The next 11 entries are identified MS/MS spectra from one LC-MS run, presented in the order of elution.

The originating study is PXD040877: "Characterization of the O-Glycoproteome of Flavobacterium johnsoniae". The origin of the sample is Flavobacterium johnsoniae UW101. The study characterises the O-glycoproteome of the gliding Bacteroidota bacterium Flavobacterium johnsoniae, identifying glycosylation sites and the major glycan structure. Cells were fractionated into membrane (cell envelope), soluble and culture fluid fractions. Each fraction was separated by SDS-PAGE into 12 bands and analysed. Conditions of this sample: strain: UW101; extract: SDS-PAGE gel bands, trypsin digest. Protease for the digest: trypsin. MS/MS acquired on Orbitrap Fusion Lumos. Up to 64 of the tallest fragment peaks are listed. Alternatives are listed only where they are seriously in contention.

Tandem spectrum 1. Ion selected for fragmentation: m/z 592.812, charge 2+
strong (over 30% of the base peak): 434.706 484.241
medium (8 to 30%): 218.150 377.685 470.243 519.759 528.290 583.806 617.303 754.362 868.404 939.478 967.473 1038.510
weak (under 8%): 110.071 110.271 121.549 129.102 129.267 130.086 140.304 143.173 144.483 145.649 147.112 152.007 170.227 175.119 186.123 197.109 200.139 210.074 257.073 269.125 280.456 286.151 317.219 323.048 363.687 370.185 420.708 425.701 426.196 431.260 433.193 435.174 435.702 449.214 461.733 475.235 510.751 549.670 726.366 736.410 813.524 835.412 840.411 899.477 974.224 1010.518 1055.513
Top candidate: ERYPAHNVAK
Match confidence: very strong, 99%
Annotated peaks: Imm-H = 110.07, y1-H2O = 129.10, y1-NH3 = 130.09, y1 = 147.11, y2-H2O = 200.14, y2 = 218.15, b2-NH3 = 269.13, b2 = 286.15, y3 = 317.22, b6++ = 377.69, b7-H2O++ = 425.70, b7-NH3++ = 426.20, y4 = 431.26, b7++ = 434.71, b3 = 449.21, b8-H2O++ = 475.24, b8++ = 484.24, b9-H2O++ = 510.75, b9++ = 519.76, y9++ = 528.29, prec-H2O++ = 583.81, b5 = 617.30, a6 = 726.37, y7 = 736.41, b6 = 754.36, a7 = 840.41, b7 = 868.40, y8 = 899.48, a8 = 939.48, b8 = 967.47, a9 = 1010.52, b9 = 1038.51

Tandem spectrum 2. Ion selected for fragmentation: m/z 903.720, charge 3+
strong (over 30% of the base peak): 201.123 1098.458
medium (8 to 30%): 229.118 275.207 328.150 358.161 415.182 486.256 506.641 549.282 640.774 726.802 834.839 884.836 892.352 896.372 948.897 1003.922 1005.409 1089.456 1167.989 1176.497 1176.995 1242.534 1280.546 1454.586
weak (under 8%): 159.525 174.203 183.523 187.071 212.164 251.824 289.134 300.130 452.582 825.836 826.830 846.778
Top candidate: DIEGVGNQLDTDGDGRGDAC[Carbamidomethyl]DNC[Carbamidomethyl]KK
Match confidence: strong, 90%
Annotated peaks: EG internal = 187.07, a2 = 201.12, b2 = 229.12, y2 = 275.21, C[Carbamidomethyl]K internal = 289.13, GNQ internal = 300.13, b3 = 358.16, b4 = 415.18, y4 = 549.28, y11++ = 640.77, y13++ = 726.80, y15-H2O++ = 825.84, y15++ = 834.84, y16++ = 892.35, y17++ = 948.90, y18-H2O++ = 1003.92, y20-H2O++ = 1089.46, y20++ = 1098.46, y22-NH3++ = 1167.99, y22++ = 1176.50, y22++ M+1 = 1177.00, y11 = 1280.55

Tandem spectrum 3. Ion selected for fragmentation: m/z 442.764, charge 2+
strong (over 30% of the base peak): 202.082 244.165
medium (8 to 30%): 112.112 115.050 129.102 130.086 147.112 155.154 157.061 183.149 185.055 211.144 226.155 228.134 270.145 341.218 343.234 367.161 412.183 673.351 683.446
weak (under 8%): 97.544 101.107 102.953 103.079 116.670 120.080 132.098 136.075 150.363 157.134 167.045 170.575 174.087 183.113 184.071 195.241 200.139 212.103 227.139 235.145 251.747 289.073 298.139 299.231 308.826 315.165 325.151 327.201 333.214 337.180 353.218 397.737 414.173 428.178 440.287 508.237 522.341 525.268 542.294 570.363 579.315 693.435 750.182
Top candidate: SNLNLVPK
Match confidence: very strong, 99%
Annotated peaks: Imm-K = 101.11, y1-H2O = 129.10, y1-NH3 = 130.09, y1 = 147.11, a2 = 174.09, b2-H2O = 184.07, b2-NH3 = 185.06, NL-CO internal = 200.14, b2 = 202.08, y2-H2O = 226.16, y2-NH3 = 227.14, NL internal = 228.13, y2 = 244.17, b3-NH3 = 298.14, b3 = 315.17, NLV internal = 327.20, LNL internal = 341.22, y3 = 343.23, b4-NH3 = 412.18, LNLV internal = 440.29, b5-NH3 = 525.27, b5 = 542.29, y5 = 570.36, y6 = 683.45

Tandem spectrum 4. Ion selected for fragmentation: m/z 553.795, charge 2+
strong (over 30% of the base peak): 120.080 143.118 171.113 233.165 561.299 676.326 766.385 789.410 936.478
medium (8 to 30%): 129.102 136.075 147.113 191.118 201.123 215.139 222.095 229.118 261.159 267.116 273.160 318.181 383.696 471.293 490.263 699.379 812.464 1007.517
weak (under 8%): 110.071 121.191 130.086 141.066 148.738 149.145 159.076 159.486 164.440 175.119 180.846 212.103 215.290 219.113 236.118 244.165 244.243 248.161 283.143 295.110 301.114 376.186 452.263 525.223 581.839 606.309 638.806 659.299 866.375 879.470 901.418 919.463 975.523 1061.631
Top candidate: VAFIDANQTK
Match confidence: very strong, 99%
Annotated peaks: Imm-F = 120.08, y1-H2O = 129.10, y1-NH3 = 130.09, a2 = 143.12, y1 = 147.11, b2 = 171.11, AF-CO internal = 191.12, ID-CO internal = 201.12, AF internal = 219.11, ID internal = 229.12, FI-CO internal = 233.17, y2 = 248.16, FI internal = 261.16, DAN internal = 301.11, b3 = 318.18, FID internal = 376.19, y4 = 490.26, y5 = 561.30, y6-NH3 = 659.30, y6 = 676.33, y7 = 789.41, y8 = 936.48, y9 = 1007.52

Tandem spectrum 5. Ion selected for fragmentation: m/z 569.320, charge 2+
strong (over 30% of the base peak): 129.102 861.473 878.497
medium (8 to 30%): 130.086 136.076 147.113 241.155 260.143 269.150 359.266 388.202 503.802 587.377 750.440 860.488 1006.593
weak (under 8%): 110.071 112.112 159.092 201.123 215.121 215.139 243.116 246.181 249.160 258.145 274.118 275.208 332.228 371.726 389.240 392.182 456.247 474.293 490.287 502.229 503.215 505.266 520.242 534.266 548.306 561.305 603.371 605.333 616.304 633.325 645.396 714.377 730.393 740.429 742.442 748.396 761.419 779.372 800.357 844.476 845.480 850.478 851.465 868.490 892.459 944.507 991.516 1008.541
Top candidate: MKQYLDLVK
Match confidence: very strong, 99%
Annotated peaks: y1-H2O = 129.10, y1-NH3 = 130.09, Imm-Y = 136.08, y1 = 147.11, b2-NH3 = 243.12, y2 = 246.18, b2 = 260.14, y3 = 359.27, b3 = 388.20, YLD internal = 392.18, y4 = 474.29, y8++ = 503.80, YLDL internal = 505.27, QYLD internal = 520.24, y5 = 587.38, y6 = 750.44, b6 = 779.37, y7-H2O = 860.49, y7-NH3 = 861.47, y7 = 878.50, b7 = 892.46, y8 = 1006.59

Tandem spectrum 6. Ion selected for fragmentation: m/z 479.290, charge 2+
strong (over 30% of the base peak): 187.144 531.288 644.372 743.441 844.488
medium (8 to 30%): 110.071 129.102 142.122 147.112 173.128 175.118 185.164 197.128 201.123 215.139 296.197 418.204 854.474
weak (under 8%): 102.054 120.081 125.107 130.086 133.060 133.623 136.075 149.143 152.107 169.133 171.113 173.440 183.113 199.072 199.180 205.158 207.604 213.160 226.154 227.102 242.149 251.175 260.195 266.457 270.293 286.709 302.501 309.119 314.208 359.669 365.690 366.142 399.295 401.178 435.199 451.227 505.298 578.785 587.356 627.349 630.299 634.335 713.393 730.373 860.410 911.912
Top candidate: LTVLLNER
Match confidence: very strong, 99%
Annotated peaks: Imm-E = 102.05, TV-CO internal = 173.13, y1 = 175.12, TV-H2O internal = 183.11, VL-CO internal = 185.16, a2 = 187.14, b2-H2O = 197.13, TV internal = 201.12, VL internal = 213.16, b2 = 215.14, b3-H2O = 296.20, b3 = 314.21, y3-NH3 = 401.18, y3 = 418.20, y4 = 531.29, y5-NH3 = 627.35, y5 = 644.37, y6 = 743.44, y7 = 844.49

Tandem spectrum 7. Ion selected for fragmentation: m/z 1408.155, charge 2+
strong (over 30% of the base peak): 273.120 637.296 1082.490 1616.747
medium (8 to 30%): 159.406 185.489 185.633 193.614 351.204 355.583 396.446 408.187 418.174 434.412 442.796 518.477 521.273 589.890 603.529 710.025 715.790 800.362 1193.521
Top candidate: GSGAYLQPYVYYKDQPGQYGNDFGK
Match confidence: strong, 90%
Annotated peaks: b4 = 273.12, y3 = 351.20, b5-H2O = 418.17, y6 = 637.30, y7 = 800.36, y10 = 1082.49, y11-NH3 = 1193.52, y14 = 1616.75

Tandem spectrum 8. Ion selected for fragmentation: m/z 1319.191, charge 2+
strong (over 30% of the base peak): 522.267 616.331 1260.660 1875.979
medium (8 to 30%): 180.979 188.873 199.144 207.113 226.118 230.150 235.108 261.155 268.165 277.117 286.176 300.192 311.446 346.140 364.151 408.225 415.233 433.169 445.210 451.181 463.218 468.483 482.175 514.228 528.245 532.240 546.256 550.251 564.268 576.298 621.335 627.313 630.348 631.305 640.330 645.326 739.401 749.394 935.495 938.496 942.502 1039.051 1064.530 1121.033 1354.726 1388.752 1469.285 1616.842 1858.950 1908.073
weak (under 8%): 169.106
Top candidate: VVSFESLPSTTTKPVESVQVNFNK
Match confidence: very strong, 99%
Annotated peaks: b2 = 199.14, SF-CO internal = 207.11, TK internal = 230.15, SF internal = 235.11, y2 = 261.16, b3-H2O = 268.17, FE internal = 277.12, b3 = 286.18, SFE-H2O internal = 346.14, SFE internal = 364.15, y3 = 408.23, b4-H2O = 415.23, SFES internal = 451.18, VSFE internal = 463.22, y4 = 522.27, PSTTTK internal = 616.33, y5 = 621.34, b6-H2O = 631.31, PVESVQ internal = 640.33, y6 = 749.39, y8 = 935.50, y17++ = 938.50, y9 = 1064.53, y11 = 1260.66, y12 = 1388.75, y17-NH3 = 1858.95, y17 = 1875.98

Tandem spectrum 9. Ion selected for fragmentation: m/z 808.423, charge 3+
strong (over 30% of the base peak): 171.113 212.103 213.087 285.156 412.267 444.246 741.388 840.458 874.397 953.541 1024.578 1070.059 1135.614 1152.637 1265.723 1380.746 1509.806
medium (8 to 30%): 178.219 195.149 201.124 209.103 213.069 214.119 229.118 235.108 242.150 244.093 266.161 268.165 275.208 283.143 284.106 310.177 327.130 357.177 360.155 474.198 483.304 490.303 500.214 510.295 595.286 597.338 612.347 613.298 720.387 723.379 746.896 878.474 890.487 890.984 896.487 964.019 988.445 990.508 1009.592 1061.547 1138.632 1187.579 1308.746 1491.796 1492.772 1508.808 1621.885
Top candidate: AVNPDFGTLQDLQALVEEAHKK
Match confidence: very strong, 99%
Annotated peaks: b2 = 171.11, DL-CO internal = 201.12, AH internal = 209.10, NP internal = 212.10, PD internal = 213.09, VN internal = 214.12, DL internal = 229.12, LQ internal = 242.15, QD internal = 244.09, HK internal = 266.16, y2 = 275.21, b3 = 285.16, NPD internal = 327.13, LQD internal = 357.18, PDF internal = 360.16, y3 = 412.27, NPDF internal = 474.20, y4 = 483.30, y5 = 612.35, y6-H2O = 723.38, y6 = 741.39, y7 = 840.46, y16++ = 890.49, y16++ M+1 = 890.98, y8 = 953.54, y17++ = 964.02, y9 = 1024.58, y19-NH3++ = 1061.55, y19++ = 1070.06, y10-NH3 = 1135.61, y10 = 1152.64, y11 = 1265.72, y12 = 1380.75, y13 = 1508.81, y13 M+1 = 1509.81, y14 = 1621.89

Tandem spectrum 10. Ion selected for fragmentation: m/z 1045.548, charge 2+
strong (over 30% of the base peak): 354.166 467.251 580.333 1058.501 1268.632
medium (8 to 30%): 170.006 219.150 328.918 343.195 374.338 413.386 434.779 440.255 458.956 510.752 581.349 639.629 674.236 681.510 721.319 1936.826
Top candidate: [Gln->pyro-Glu]-QEILLLEPIGGGFHNGGDLK
Match confidence: strong, 90%
Annotated peaks: b3 = 354.17, b4 = 467.25, b5 = 580.33, y11 = 1058.50, y13 = 1268.63

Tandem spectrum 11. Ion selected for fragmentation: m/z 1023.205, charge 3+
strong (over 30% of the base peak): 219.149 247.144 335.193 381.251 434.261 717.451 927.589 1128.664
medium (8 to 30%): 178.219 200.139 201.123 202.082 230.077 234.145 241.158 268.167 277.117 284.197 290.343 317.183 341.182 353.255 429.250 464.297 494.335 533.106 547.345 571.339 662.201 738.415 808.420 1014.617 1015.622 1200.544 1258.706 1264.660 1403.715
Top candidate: FVLSYSPDKNLGLDNFENSPLGLIVTSK
Match confidence: strong, 90%
Annotated peaks: LS internal = 201.12, NS internal = 202.08, a2 = 219.15, DN internal = 230.08, y2 = 234.15, b2 = 247.14, PLG internal = 268.17, FE internal = 277.12, LGL internal = 284.20, y3-H2O = 317.18, y3 = 335.19, PDK internal = 341.18, PLGL internal = 381.25, b4-H2O = 429.25, y4 = 434.26, y9++ = 464.30, PLGLI internal = 494.34, y5 = 547.35, y7 = 717.45, y15-H2O++ = 808.42, y9 = 927.59, y10 = 1014.62, y11 = 1128.66, b11 = 1264.66